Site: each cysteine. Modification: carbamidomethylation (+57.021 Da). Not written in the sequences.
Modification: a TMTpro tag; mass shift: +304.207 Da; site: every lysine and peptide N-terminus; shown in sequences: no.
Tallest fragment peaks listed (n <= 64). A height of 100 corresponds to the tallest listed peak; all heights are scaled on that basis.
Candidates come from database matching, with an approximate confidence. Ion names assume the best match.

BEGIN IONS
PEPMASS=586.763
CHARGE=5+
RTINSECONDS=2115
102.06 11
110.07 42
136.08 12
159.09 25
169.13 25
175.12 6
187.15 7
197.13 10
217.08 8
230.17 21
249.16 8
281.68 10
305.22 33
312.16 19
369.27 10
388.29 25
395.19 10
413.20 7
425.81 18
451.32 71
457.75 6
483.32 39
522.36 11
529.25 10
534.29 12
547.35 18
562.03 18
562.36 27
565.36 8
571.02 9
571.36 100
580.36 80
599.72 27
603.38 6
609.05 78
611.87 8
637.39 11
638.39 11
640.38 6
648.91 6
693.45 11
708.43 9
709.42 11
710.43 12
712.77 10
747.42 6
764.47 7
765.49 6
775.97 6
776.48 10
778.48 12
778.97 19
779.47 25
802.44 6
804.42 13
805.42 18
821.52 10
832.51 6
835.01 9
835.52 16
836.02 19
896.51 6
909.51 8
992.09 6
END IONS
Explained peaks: y1 +K = 451.32; y2 +E = 580.36; y3 +L = 693.45; b1^2 +K = 369.27; b2^2 +I = 425.81; b3^2 +D = 483.32; b4^2 +Q = 547.35; b5^2 +E = 611.87; b6^2 +G = 640.38; b7^3 +K = 571.36; b8^3 +I = 609.05; b11^3 +PVD = 712.77; y2-H2O = 562.36; y2-H2O^2 = 281.68; internal PV-CO = 169.13; internal PV = 197.13; internal DT = 217.08; internal PVD = 312.16; internal PVDT = 413.20; immonium E = 102.06; tag ion = 305.22
What it could be:
1. KIDQEGKIPVDTLEK (confidence 99%)
PTMs: only the fixed ones; Calculated mass: 2928.7642 Da; Share of listed intensity explained: 53%; Bond coverage: 12 of 14; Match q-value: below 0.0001; From protein: Complex I assembly factor ACAD9, mitochondrial (Acad9, Q8JZN5); Taxon: Mus musculus; Neutral mass: 2928.779 Da

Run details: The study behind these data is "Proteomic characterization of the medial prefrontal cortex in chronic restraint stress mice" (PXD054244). organism=Mus musculus. Experimental condition: material: medial prefrontal cortex. The enzyme used for digestion was trypsin. The mass spectrometer used for acquisition was Orbitrap Fusion Lumos.